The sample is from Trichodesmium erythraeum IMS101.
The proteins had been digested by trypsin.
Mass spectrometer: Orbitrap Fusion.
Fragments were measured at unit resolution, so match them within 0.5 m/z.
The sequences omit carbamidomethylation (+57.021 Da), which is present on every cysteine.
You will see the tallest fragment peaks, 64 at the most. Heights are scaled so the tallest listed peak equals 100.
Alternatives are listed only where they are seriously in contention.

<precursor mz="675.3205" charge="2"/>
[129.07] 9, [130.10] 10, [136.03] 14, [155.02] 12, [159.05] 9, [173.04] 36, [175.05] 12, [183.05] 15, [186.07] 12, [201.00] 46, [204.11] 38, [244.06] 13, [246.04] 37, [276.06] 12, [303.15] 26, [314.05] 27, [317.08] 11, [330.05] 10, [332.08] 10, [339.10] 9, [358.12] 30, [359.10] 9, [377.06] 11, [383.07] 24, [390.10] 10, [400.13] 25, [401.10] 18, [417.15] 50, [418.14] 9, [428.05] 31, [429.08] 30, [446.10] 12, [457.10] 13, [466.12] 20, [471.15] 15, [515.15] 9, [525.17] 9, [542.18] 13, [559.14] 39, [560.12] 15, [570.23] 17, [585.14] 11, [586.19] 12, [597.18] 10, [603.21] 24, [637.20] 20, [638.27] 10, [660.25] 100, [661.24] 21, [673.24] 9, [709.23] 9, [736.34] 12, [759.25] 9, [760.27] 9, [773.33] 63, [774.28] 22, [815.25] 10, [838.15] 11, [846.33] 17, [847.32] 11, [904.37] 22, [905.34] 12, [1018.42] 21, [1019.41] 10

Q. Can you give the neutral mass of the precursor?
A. It comes to 1348.626 Da, via (m/z − 1.00728) × 2.

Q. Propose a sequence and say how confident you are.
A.
1. EAMNMLGWNVGK | high

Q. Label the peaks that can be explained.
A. [(129.07, "y1-H2O"), (159.05, "imm(W)"), (173.04, "a2"), (183.05, "b2-H2O"), (186.07, "y2-H2O"), (201.00, "b2"), (204.11, "y2"), (303.15, "y3"), (314.05, "b3-H2O"), (332.08, "b3"), (400.13, "y4-NH3"), (417.15, "y4"), (418.14, "y4 isotope"), (428.05, "b4-H2O"), (446.10, "b4"), (559.14, "b5-H2O"), (586.19, "y5-NH3"), (603.21, "y5"), (660.25, "y6"), (661.24, "y6 isotope"), (673.24, "b6-NH3"), (773.33, "y7"), (774.28, "y7 isotope"), (904.37, "y8"), (905.34, "y8 isotope"), (1018.42, "y9"), (1019.41, "y9 isotope")]

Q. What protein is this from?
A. 4-hydroxy-tetrahydrodipicolinate synthase (dapA, Q118P2), residues 257 to 268.

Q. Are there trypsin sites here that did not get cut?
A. No.

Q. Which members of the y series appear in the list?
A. y2, y3, y4, y5, y6, y7, y8 and y9.

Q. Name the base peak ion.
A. Ion y6 is the peak at m/z 660.25: the last 6 residues (GWNVGK), charge 1+.